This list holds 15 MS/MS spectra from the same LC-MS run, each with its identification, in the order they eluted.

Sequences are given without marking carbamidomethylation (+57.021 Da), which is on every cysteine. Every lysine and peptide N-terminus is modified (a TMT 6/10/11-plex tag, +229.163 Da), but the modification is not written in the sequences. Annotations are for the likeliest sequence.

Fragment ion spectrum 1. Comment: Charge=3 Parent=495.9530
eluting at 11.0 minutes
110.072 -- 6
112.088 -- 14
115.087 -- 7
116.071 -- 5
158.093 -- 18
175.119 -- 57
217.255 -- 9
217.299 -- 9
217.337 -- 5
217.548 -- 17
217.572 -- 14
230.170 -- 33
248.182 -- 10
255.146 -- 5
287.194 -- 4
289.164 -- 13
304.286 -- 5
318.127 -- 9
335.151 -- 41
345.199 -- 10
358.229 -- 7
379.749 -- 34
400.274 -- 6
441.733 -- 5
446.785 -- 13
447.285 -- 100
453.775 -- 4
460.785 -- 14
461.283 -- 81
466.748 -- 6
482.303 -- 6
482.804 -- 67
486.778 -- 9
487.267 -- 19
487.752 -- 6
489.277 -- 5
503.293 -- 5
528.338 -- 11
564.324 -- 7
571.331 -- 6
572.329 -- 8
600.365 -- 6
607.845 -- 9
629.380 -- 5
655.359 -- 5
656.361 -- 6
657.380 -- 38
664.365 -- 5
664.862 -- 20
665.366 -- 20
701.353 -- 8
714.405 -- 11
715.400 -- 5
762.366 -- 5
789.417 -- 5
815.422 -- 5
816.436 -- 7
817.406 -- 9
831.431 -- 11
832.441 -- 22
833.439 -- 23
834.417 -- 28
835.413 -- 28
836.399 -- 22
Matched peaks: 175.119 -> y1 +R; 487.267 -> y4 +QSP; 655.359 -> y6 +PA; 571.331 -> y8++ +EK; 345.199 -> b1 +D; 564.324 -> b6++; 607.845 -> b7++ +S; 656.361 -> b8++ +P; 158.093 -> y1-NH3; 255.146 -> y2-NH3; 112.088 -> R-NH3 immonium; 230.170 -> intact tag
Sequences that fit: {"DEKPAQSPR": "90%"}
Intensity explained: 18%

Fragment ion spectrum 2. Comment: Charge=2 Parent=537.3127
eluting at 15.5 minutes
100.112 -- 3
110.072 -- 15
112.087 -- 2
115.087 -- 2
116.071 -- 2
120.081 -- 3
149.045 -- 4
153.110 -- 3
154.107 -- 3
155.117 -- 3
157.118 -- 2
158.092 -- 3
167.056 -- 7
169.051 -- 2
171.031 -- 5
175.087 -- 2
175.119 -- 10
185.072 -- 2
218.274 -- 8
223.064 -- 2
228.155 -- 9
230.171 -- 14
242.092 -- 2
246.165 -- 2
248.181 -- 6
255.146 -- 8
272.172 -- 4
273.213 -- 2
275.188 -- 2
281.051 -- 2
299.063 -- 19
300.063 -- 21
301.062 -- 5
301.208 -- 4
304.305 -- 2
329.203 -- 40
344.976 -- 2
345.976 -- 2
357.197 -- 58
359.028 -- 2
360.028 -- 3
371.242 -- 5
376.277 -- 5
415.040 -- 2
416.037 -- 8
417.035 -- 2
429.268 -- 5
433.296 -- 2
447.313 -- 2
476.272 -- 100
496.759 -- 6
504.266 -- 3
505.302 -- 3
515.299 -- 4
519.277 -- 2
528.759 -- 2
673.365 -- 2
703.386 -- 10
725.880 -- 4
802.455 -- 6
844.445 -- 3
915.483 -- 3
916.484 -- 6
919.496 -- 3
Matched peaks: 175.119 -> y1 +R; 272.172 -> y2 +P; 371.242 -> y3 +V; 301.208 -> b1 +A; 703.386 -> b5; 802.455 -> b6 +V; 158.092 -> y1-NH3; 255.146 -> y2-NH3; 273.213 -> a1; 112.087 -> R-NH3 immonium; 230.171 -> intact tag
Sequences that fit: {"AATTEVPR": "90%"}
Intensity explained: 14%

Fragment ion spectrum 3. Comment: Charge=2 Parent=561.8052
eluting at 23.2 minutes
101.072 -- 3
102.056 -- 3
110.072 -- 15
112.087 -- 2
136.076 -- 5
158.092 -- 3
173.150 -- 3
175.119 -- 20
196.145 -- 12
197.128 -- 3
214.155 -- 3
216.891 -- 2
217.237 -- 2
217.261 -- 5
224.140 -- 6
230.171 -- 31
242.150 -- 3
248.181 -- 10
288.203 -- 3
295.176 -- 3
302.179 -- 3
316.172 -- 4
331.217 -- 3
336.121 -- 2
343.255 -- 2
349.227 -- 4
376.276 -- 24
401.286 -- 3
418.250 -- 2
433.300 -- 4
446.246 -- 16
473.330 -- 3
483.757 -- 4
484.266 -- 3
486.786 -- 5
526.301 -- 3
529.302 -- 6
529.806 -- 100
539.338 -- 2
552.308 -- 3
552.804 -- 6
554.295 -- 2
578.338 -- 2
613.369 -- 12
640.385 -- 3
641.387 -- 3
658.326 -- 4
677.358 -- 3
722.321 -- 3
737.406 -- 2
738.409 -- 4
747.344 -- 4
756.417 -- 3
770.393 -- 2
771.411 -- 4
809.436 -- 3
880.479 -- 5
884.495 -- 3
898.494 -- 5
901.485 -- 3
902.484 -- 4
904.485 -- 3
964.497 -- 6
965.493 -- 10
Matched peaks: 175.119 -> y1 +R; 288.203 -> y2 +L; 401.286 -> y3 +L; 677.358 -> y5 +M[Oxidation]E; 331.217 -> b1 +T; 446.246 -> b2 +D; 722.321 -> b4 +M[Oxidation]E; 158.092 -> y1-NH3; 613.369 -> y5-CH4SO; 658.326 -> b4-CH4SO; 771.411 -> b5-CH4SO; 884.495 -> b6-CH4SO; 418.250 -> a2; 529.806 -> precursor-CH4SO++; 552.804 -> precursor-H2O++; 102.056 -> E immonium; 112.087 -> R-NH3 immonium; 230.171 -> intact tag
Sequences that fit: {"TDM[Oxidation]ELLR": "90%"}
Intensity explained: 51%

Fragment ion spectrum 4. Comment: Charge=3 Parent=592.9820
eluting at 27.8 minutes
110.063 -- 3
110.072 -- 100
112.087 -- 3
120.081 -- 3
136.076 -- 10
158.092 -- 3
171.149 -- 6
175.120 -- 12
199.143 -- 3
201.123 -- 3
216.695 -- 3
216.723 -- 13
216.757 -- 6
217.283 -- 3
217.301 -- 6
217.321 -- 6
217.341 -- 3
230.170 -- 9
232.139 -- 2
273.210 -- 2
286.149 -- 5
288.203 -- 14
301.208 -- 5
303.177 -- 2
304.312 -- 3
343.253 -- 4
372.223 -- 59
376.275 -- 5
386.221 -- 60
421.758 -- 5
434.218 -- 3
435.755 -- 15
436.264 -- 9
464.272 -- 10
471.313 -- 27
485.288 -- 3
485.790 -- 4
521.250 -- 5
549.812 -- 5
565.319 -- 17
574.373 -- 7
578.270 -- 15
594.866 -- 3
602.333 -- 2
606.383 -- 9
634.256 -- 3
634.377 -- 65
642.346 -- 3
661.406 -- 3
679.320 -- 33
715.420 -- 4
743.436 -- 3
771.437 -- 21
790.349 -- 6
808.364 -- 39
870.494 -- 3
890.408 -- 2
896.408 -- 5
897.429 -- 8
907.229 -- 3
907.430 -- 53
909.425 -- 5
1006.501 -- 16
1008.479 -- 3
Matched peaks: 175.120 -> y1 +R; 303.177 -> y3 +GA; 434.218 -> y4 +M; 521.250 -> y5 +S; 578.270 -> y6 +G; 679.320 -> y7 +T; 808.364 -> y8 +E; 907.430 -> y9 +V; 1006.501 -> y10 +V; 343.253 -> b1 +I; 471.313 -> b2 +Q; 634.377 -> b3 +Y; 771.437 -> b4 +H; 386.221 -> b4++; 870.494 -> b5 +V; 435.755 -> b5++; 485.288 -> b6++ +V; 549.812 -> b7++ +E; 158.092 -> y1-NH3; 286.149 -> y3-NH3; 790.349 -> y8-H2O; 890.408 -> y9-NH3; 606.383 -> a3; 743.436 -> a4; 171.149 -> int. VV-CO; 199.143 -> int. VV; 110.072 -> H immonium; 112.087 -> R-NH3 immonium; 136.076 -> Y immonium; 230.170 -> intact tag
Sequences that fit: {"IQYHVVETGSMGAR": "99%"}
Intensity explained: 70%

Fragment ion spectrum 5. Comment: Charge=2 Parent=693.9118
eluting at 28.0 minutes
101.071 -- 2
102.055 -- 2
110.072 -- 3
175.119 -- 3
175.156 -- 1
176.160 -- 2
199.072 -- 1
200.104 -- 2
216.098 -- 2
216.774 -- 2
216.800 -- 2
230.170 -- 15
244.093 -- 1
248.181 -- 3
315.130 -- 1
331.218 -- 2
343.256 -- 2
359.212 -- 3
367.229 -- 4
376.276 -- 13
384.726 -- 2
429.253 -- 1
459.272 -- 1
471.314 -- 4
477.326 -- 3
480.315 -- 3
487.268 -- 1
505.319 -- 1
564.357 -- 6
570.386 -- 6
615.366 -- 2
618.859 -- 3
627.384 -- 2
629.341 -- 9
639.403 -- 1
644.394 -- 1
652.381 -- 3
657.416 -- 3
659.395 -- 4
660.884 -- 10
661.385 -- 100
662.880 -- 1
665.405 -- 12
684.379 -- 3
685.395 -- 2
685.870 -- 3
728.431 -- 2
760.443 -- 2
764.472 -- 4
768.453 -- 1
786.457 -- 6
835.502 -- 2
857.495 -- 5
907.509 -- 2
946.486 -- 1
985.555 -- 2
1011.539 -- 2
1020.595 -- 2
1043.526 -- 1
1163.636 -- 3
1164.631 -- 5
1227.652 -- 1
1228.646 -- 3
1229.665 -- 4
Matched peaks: 376.276 -> y1 +K; 659.395 -> y4 +PAD; 760.443 -> y5 +T; 907.509 -> y6 +F; 1020.595 -> y7 +L; 367.229 -> b1 +H; 480.315 -> b2 +L; 627.384 -> b3 +F; 728.431 -> b4 +T; 1011.539 -> b7 +PAD; 685.395 -> precursor-NH3++; 110.072 -> H immonium; 230.170 -> intact tag
Sequences that fit: {"HLFTPADK": "90%"}
Intensity explained: 18%

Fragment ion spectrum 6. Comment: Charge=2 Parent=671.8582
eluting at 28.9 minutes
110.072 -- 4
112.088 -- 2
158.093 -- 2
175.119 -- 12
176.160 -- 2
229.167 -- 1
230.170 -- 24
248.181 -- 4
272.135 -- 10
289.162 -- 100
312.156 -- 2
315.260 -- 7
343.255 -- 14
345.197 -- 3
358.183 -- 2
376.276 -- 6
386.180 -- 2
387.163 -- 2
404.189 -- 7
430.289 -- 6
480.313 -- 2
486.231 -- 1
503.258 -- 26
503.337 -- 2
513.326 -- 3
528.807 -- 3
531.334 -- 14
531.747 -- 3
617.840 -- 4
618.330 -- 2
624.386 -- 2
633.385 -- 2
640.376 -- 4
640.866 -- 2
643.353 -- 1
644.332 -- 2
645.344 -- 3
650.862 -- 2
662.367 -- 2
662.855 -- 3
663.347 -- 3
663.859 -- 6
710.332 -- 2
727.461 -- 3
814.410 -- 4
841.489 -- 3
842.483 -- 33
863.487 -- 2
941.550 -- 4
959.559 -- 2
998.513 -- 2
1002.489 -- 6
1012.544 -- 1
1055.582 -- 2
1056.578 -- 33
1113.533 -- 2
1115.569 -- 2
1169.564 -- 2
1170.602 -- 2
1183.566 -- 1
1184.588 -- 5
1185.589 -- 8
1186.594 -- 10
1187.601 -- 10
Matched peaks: 376.276 -> y1 +K; 624.386 -> y3 +TF; 998.513 -> y6 +MNE; 345.197 -> b1 +D; 662.855 -> precursor-H2O++; 663.347 -> precursor-NH3++; 230.170 -> intact tag
Sequences that fit: {"DMNETFK": "90%"}
Intensity explained: 10%

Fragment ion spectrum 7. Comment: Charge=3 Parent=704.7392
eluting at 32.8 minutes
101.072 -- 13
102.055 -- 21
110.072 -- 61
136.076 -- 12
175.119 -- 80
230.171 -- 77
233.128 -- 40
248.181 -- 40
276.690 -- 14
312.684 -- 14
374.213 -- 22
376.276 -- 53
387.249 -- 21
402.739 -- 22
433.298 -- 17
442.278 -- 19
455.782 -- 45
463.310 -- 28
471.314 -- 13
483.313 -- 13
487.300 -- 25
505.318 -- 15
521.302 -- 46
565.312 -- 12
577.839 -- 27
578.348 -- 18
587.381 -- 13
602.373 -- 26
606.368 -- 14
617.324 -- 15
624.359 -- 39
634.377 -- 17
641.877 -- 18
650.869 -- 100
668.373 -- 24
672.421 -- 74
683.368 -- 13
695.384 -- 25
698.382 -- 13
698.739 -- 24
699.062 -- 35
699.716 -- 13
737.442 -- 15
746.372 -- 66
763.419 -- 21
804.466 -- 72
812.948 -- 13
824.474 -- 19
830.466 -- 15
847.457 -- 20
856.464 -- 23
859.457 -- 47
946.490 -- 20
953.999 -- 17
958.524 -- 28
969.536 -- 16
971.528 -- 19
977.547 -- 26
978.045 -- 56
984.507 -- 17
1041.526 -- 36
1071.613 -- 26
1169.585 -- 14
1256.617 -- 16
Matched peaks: 175.119 -> y1 +R; 587.381 -> y5; 830.466 -> y7 +NE; 958.524 -> y8 +Q; 1071.613 -> y9 +I; 387.249 -> b3++ +GKE; 455.782 -> b4++ +H; 521.302 -> b5++ +M; 577.839 -> b6++ +I; 641.877 -> b7++ +Q; 763.419 -> b9++ +NE; 812.948 -> b10++ +V; 856.464 -> b11++ +S; 969.536 -> b13++ +IL; 847.457 -> b11-H2O++; 698.739 -> precursor-H2O+++; 699.062 -> precursor-NH3+++; 101.072 -> Q immonium; 102.055 -> E immonium; 110.072 -> H immonium; 230.171 -> intact tag
Sequences that fit: {"GKEHMIQNEVSILR": "99%"}
Intensity explained: 35%
Likely co-fragmented peptide: INCELSQGCSLHLAQR, charge 3, m/z 705.70; its peaks: 374.213 -> y3; 487.300 -> y4; 617.324 -> b3; 624.359 -> y5; 737.442 -> y6; 746.372 -> b4; 824.474 -> y7; 859.457 -> b5; 946.490 -> b6; 984.507 -> y8; 1041.526 -> y9; 1169.585 -> y10; 1256.617 -> y11

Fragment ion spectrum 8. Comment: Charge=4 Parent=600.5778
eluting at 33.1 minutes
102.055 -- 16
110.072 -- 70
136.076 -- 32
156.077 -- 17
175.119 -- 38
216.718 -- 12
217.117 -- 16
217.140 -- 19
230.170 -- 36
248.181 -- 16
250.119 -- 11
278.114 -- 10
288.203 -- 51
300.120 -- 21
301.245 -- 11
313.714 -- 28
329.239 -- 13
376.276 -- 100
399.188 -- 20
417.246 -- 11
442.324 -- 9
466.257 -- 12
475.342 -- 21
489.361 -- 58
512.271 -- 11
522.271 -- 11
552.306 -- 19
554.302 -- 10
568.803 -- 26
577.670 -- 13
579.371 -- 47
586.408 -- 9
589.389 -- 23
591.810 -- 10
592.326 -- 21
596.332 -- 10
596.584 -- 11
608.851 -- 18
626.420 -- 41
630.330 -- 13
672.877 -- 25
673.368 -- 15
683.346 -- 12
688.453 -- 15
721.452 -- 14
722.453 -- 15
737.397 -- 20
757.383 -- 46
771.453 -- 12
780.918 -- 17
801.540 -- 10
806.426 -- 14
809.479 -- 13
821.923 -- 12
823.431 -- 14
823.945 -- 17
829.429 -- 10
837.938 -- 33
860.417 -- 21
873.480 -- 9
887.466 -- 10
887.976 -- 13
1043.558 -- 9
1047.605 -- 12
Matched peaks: 376.276 -> y1 +K; 475.342 -> y2 +V; 1043.558 -> y7; 630.330 -> b4; 860.417 -> b6 +TE; 102.055 -> E immonium; 110.072 -> H immonium; 230.170 -> intact tag
Sequences that fit: {"STPDTELVNVAHSNTEVK": "90%"}
Intensity explained: 22%

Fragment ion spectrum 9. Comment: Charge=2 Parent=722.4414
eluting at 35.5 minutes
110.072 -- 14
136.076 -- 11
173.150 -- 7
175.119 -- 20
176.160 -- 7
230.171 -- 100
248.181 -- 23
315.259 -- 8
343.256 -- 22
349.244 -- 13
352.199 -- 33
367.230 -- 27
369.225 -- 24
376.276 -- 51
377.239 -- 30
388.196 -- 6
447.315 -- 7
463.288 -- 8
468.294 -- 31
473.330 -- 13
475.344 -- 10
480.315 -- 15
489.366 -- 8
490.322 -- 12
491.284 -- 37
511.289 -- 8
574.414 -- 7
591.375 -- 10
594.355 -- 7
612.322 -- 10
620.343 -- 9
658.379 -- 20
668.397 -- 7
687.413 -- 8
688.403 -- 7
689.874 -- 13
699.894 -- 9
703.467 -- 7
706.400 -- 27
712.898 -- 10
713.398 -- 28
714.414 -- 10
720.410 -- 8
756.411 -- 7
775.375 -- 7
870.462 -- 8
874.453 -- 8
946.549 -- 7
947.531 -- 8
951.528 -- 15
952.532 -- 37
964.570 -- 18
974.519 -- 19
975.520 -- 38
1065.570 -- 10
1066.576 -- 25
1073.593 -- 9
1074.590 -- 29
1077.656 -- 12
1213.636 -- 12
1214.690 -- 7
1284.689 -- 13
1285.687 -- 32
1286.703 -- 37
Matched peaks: 376.276 -> y1 +K; 475.344 -> y2 +V; 574.414 -> y3 +V; 964.570 -> y6 +NFE; 1077.656 -> y7 +I; 367.230 -> b1 +H; 480.315 -> b2 +I; 594.355 -> b3 +N; 870.462 -> b5 +FE; 946.549 -> y6-H2O; 947.531 -> y6-NH3; 951.528 -> b6-H2O; 110.072 -> H immonium; 230.171 -> intact tag
Sequences that fit: {"HINFEVVK": "99%"}
Intensity explained: 27%
Likely co-fragmented peptide: FNPVTGEVPPR, charge 2, m/z 721.41; its peaks: 175.119 -> y1; 369.225 -> y3; 468.294 -> y4; 491.284 -> b2; 974.519 -> b7; 1065.570 -> y10

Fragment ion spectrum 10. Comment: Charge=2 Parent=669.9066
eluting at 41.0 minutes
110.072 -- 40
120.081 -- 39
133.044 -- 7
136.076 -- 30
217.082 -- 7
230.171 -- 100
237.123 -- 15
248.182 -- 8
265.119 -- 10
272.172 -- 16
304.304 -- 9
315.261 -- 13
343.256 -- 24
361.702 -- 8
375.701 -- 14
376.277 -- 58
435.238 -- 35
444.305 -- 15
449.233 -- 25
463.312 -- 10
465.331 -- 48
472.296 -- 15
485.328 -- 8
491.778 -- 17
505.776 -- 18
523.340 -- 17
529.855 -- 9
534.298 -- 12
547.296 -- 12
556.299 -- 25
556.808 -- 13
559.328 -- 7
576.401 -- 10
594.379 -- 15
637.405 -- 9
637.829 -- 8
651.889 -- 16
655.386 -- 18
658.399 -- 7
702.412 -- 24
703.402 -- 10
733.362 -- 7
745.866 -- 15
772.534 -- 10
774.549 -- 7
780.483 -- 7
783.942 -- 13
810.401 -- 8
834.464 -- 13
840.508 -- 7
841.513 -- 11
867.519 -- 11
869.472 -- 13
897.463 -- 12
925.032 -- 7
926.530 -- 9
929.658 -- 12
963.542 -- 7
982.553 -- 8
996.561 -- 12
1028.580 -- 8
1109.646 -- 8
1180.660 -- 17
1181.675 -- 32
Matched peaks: 376.277 -> y1 +K; 523.340 -> y2 +F; 780.483 -> y5 +GSI; 867.519 -> y6 +S; 996.561 -> y7 +E; 343.256 -> b1 +L; 472.296 -> b2 +E; 559.328 -> b3 +S; 963.542 -> b7; 315.261 -> a1; 444.305 -> a2; 120.081 -> F immonium; 230.171 -> intact tag
Sequences that fit: {"LESGSIFK": "95%"}
Intensity explained: 31%

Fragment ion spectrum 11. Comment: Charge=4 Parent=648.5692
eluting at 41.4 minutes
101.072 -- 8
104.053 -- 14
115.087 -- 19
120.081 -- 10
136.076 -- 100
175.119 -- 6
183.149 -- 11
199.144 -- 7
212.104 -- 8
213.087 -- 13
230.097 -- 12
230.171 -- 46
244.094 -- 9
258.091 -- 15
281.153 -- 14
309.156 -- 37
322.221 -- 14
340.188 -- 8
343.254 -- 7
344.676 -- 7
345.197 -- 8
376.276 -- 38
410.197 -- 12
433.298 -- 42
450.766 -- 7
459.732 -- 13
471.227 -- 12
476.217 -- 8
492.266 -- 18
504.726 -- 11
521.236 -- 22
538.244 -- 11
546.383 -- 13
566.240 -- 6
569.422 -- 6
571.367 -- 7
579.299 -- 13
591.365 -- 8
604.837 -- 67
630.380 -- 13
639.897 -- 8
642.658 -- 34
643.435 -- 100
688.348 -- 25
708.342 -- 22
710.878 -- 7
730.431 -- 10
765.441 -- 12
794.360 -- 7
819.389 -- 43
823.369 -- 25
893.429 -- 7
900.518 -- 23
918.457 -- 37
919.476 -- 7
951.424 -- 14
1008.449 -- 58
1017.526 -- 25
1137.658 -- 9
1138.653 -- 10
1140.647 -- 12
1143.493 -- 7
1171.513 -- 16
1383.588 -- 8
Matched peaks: 376.276 -> y1 +K; 433.298 -> y2 +G; 546.383 -> y3 +L; 643.435 -> y4 +P; 322.221 -> y4++; 900.518 -> y6 +PC; 450.766 -> y6++; 604.837 -> y9++ +PPN; 710.878 -> y11++ +PD; 345.197 -> b1 +D; 492.266 -> b2 +F; 579.299 -> b3 +S; 708.342 -> b4 +E; 823.369 -> b5 +D; 951.424 -> b6 +Q; 1008.449 -> b7 +G; 1171.513 -> b8 +Y; 1383.588 -> b10 +PD; 212.104 -> int. PN; 213.087 -> int. PD; 230.097 -> int. PC-CO; 244.094 -> int. DQ; 258.091 -> int. PC; 309.156 -> int. PPN; 521.236 -> int. PDPPN; 566.240 -> int. PPNPC; 101.072 -> Q immonium; 120.081 -> F immonium; 136.076 -> Y immonium; 230.171 -> intact tag
Sequences that fit: {"DFSEDQGYPDPPNPCPLGK": "99%"}
Intensity explained: 64%

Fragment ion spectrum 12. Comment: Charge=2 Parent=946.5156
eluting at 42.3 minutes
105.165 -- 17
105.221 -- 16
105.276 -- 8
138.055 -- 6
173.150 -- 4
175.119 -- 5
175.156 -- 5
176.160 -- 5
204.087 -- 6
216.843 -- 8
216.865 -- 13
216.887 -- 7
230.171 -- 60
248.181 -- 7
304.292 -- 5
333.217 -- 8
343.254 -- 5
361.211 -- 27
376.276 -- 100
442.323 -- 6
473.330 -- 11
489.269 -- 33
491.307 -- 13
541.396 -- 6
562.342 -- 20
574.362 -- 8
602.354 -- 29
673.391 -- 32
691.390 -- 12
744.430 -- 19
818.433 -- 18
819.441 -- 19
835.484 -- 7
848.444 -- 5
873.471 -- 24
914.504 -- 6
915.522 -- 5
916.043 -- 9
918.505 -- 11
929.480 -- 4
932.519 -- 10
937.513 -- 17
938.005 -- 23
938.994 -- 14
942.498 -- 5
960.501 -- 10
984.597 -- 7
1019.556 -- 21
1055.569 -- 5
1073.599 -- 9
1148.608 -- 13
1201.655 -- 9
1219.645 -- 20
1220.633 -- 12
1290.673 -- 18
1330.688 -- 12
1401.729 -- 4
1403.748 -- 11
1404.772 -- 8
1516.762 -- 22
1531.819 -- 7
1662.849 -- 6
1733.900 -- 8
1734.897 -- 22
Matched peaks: 376.276 -> y1 +K; 491.307 -> y2 +D; 562.342 -> y3 +A; 691.390 -> y4 +E; 819.441 -> y5 +Q; 932.519 -> y6 +L; 1019.556 -> y7 +S; 1148.608 -> y8 +E; 1219.645 -> y9 +A; 1290.673 -> y10 +A; 1403.748 -> y11 +L; 1531.819 -> y12 +Q; 361.211 -> b1 +M; 489.269 -> b2 +Q; 602.354 -> b3 +L; 673.391 -> b4 +A; 744.430 -> b5 +A; 873.471 -> b6 +E; 960.501 -> b7 +S; 1073.599 -> b8 +L; 1201.655 -> b9 +Q; 1330.688 -> b10 +E; 1401.729 -> b11 +A; 1516.762 -> b12 +D; 914.504 -> y6-H2O; 942.498 -> b7-H2O; 1055.569 -> b8-H2O; 333.217 -> a1; 574.362 -> a3; 937.513 -> precursor-H2O++; 938.005 -> precursor-NH3++; 230.171 -> intact tag
Sequences that fit: {"MQLAAESLQEADK": "99%"}
Intensity explained: 70%

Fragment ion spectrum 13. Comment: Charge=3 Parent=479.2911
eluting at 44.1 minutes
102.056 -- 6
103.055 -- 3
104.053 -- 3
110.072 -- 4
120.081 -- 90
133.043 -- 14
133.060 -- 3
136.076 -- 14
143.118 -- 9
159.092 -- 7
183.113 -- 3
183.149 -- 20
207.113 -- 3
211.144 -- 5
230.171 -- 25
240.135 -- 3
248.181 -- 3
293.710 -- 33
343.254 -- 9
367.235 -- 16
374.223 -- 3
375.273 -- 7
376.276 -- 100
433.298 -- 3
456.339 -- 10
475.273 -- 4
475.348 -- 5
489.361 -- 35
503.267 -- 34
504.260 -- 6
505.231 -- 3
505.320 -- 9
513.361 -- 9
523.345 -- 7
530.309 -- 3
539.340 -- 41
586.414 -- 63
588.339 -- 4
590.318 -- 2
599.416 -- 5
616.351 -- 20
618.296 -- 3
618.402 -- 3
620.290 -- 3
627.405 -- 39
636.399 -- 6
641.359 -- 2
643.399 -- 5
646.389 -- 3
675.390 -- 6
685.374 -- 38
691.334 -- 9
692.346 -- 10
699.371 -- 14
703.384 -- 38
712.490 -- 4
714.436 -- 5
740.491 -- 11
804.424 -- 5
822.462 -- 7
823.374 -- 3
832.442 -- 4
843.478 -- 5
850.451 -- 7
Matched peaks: 376.276 -> y1 +K; 489.361 -> y2 +I; 586.414 -> y3 +P; 293.710 -> y3++; 374.223 -> b2 +SG; 503.267 -> b3 +E; 616.351 -> b4 +I; 703.384 -> b5 +S; 850.451 -> b6 +F; 685.374 -> b5-H2O; 832.442 -> b6-H2O; 475.273 -> a3; 675.390 -> a5; 822.462 -> a6; 183.149 -> int. PI-CO; 211.144 -> int. PI; 102.056 -> E immonium; 120.081 -> F immonium; 230.171 -> intact tag
Sequences that fit: {"SGEISFPIK": "99%"}
Intensity explained: 61%

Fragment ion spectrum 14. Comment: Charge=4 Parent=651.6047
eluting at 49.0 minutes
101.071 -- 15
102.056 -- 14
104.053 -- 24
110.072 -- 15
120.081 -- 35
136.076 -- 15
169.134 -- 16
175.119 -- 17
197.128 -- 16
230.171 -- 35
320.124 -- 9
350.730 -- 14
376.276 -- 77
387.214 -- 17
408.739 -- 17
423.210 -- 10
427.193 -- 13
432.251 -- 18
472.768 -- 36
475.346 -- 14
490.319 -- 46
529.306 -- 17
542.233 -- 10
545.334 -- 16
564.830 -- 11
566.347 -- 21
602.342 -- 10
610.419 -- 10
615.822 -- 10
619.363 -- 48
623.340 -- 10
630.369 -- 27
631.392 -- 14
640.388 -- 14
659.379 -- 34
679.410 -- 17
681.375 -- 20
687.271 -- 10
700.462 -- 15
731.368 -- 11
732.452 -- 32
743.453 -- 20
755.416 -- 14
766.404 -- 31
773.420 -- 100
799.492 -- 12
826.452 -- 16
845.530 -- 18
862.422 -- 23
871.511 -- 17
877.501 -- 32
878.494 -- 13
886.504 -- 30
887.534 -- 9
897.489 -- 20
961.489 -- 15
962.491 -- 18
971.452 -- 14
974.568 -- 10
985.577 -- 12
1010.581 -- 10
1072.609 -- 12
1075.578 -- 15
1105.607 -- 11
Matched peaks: 376.276 -> y1 +K; 490.319 -> y2 +N; 619.363 -> y3 +E; 732.452 -> y4 +L; 845.530 -> y5 +L; 974.568 -> y6 +E; 1105.607 -> y7 +M; 766.404 -> y12++; 432.251 -> b2 +AM; 545.334 -> b3 +L; 659.379 -> b4 +N; 773.420 -> b5 +N; 886.504 -> b6 +L; 985.577 -> b7 +V; 1072.609 -> b8 +S; 602.342 -> y3-NH3; 755.416 -> b5-H2O; 427.193 -> int. PGSGQ; 101.071 -> Q immonium; 102.056 -> E immonium; 104.053 -> M immonium; 230.171 -> intact tag
Sequences that fit: {"AMLNNLVSPGSGQMELLENK": "99%"}
Intensity explained: 48%

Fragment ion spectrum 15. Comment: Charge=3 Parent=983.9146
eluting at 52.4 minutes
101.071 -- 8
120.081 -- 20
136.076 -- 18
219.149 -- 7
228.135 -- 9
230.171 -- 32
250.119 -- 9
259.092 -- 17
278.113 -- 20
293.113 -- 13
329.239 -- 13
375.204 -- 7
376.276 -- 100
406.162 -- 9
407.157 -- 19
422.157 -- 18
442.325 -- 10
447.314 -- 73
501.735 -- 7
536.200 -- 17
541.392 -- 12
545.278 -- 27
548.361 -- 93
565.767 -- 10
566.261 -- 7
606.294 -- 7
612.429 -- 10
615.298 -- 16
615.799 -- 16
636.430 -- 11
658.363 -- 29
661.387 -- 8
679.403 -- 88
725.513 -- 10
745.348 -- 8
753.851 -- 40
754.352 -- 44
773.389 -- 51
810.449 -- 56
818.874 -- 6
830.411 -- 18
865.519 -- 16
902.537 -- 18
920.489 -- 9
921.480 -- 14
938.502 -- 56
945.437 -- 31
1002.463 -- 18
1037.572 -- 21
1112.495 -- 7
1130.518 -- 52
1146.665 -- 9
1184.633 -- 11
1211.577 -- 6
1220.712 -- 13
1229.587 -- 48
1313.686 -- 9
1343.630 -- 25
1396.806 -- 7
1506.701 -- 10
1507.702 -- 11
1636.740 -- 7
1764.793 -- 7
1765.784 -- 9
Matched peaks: 376.276 -> y1 +K; 636.430 -> y3 +FL; 1220.712 -> y9; 902.537 -> y12++ +PEK; 329.239 -> b1 +V; 442.325 -> b2 +L; 541.392 -> b3 +V; 612.429 -> b4 +A; 725.513 -> b5 +L; 1146.665 -> b8 +YEE; 865.519 -> b11++ +PEK; 120.081 -> F immonium; 136.076 -> Y immonium; 230.171 -> intact tag
Sequences that fit: {"VLVALYEEPEKPTSALDFLK": "90%"}
Intensity explained: 21%

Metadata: Material from Rattus norvegicus was analysed. Conditions of this sample: material: adenohypophysis; multiplexed conditions: negative control and GnRH (gonadorelin) treated. Peptides were produced with trypsin as the protease. Fragmentation: HCD; instrument: Q Exactive HF.